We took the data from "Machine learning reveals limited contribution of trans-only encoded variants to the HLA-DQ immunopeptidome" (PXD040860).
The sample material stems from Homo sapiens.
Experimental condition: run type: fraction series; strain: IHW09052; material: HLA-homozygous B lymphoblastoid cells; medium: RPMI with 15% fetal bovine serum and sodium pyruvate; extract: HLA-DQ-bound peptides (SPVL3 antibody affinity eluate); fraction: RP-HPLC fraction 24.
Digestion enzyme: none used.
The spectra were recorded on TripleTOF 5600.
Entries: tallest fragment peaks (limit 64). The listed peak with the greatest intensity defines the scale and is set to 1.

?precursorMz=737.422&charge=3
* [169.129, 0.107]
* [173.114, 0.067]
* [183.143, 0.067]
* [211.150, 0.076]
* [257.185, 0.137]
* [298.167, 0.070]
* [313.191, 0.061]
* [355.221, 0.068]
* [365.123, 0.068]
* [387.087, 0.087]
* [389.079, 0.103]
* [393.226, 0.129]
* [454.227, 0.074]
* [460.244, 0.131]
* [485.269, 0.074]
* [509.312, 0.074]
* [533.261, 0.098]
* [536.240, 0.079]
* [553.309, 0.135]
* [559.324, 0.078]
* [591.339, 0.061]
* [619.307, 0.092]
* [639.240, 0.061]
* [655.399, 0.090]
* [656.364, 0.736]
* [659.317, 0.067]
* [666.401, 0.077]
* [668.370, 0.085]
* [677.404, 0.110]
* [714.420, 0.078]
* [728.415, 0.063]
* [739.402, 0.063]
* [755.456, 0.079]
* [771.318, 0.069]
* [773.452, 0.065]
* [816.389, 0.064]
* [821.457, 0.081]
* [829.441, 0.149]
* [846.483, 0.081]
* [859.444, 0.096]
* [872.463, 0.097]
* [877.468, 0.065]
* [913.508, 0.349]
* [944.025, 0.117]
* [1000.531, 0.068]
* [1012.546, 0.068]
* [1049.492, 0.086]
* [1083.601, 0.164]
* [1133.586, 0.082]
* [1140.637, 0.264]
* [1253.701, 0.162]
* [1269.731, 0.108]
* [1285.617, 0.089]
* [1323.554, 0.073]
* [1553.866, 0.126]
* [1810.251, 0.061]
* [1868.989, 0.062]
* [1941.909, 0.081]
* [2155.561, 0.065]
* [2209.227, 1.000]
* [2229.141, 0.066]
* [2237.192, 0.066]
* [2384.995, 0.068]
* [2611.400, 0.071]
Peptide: LPLQDVYKIGGIGTVPVGRVE [99%]
Modified residues: none | Calculated mass: 2209.2471 Da | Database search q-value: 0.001 | Neutral mass: 2209.244 Da | Residues whose order the peaks leave open: L1-L3, Q4-Y7, G11-I12, G13-T14, G18-E21
Matched peaks: 454.227 (internal PLQD), 460.244 (y(4)), 559.324 (y(5)), 656.364 (y(6)), 728.415 (b(14)^2), 755.456 (y(7)), 829.441 (b(7)), 913.508 (y(9)), 944.025 (y(18)^2), 1083.601 (y(11)), 1140.637 (y(12)), 1253.701 (y(13)), 1868.989 (y(18)-18)